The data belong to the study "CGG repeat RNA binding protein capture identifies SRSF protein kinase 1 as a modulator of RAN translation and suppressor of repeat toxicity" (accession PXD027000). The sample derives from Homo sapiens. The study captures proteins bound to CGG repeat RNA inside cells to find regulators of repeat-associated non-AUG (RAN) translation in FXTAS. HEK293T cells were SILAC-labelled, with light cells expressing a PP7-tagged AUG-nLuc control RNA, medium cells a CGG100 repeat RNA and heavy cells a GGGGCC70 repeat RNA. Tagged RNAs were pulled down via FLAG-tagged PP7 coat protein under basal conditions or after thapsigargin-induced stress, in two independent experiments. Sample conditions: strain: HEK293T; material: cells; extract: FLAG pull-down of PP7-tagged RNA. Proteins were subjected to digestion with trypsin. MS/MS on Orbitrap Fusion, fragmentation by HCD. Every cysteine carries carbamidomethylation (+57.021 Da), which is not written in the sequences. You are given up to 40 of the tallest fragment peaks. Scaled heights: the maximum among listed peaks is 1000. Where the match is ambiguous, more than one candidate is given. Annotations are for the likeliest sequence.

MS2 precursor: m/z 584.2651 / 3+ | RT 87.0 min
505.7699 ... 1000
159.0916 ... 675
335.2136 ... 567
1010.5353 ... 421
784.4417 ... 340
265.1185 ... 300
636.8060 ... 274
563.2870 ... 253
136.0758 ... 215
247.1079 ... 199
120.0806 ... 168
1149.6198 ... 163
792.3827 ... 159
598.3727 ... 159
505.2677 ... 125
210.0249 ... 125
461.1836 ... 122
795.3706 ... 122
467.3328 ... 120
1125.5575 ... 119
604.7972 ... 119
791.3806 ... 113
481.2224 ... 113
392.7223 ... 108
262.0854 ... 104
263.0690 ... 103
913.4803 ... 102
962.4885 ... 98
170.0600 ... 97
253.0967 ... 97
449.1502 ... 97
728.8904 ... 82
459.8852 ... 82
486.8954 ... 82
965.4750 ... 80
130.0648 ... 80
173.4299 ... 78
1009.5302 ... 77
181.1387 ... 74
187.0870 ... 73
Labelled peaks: 181.1387 [y1], 335.2136 [y3], 467.3328 [y4], 598.3727 [y5], 784.4417 [y7], 392.7223 [y7^2], 913.4803 [y8], 1010.5353 [y9], 505.7699 [y9^2], 1125.5575 [y10], 563.2870 [y10^2], 636.8060 [y11^2], 486.8954 [y12^3], 461.1836 [b3-H2O], 265.1185 [a2], 263.0690 [internal-M[Oxidation]D], 449.1502 [internal-WM[Oxidation]D], 136.0758 [imm Y], 159.0916 [imm W]
Assignment: EYWM[Oxidation]DPEGEMK[Label:2H(4)]PGR[Label:13C(6)], probability 0.99
PTMs: oxidation on M4, a SILAC label on K11 and a heavy SILAC label on R14
Elemental formula: C69[13C]6H105[2H]4N19O25S2
Theoretical neutral mass: 1749.7736 Da
Precursor mass error: -0.1 ppm
Share of listed intensity explained: 69%
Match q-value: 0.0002
Source protein: Activated RNA polymerase II transcriptional coactivator p15 (SUB1, P53999)
Protein positions: 87-100
Residues the ladder does not order: E1-Y2, G8-E9, P12-G13